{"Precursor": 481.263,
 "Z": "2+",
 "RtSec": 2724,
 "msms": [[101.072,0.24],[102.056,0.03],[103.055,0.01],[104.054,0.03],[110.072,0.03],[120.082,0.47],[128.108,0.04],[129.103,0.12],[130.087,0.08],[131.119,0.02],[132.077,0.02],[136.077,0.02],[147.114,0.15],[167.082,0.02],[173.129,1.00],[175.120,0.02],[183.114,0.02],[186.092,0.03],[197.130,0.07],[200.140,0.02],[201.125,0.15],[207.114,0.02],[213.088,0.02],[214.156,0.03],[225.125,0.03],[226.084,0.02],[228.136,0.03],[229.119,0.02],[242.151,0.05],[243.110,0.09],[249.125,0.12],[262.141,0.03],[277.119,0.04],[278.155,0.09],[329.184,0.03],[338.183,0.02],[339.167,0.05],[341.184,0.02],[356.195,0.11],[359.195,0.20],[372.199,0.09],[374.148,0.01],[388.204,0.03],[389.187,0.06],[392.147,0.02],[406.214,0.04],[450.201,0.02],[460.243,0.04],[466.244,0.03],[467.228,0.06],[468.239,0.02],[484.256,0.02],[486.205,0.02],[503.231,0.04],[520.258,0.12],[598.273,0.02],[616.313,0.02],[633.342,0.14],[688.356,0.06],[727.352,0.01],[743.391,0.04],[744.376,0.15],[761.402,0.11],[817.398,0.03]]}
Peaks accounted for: 101.072 is imm Q, 104.054 is imm M, 129.103 is y1-H2O, 130.087 is y1-NH3, 147.114 is y1, 173.129 is a2, 183.114 is b2-H2O, 200.140 is int. LN-CO, 201.125 is b2, 214.156 is int. LQ-CO, 228.136 is int. LN, 242.151 is int. LQ, 243.110 is int. NQ, 278.155 is y2, 329.184 is b3, 356.195 is int. QLN, 374.148 is int. NQM, 388.204 is y3-H2O, 389.187 is y3-NH3, 406.214 is y3, 484.256 is int. QLNQ, 503.231 is y4-NH3, 520.258 is y4, 616.313 is y5-NH3, 633.342 is y5, 744.376 is y6-NH3, 761.402 is y6
Proposed sequence: SLQLNQMK
Estimated confidence: confident
Mods: none | Molecular formula: C40H72N12O13S | Theoretical neutral mass: 960.5063 Da | Explained intensity: 62% | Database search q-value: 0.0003 | Neutral mass: 960.511 Da | Order not fixed by the main ion series: S1-L2

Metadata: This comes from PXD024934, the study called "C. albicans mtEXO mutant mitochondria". The sample analysed here came from Candida albicans. The proteins underwent trypsin digestion. The peptide ions were fragmented by HCD; the mass spectrometer was LTQ Orbitrap Elite.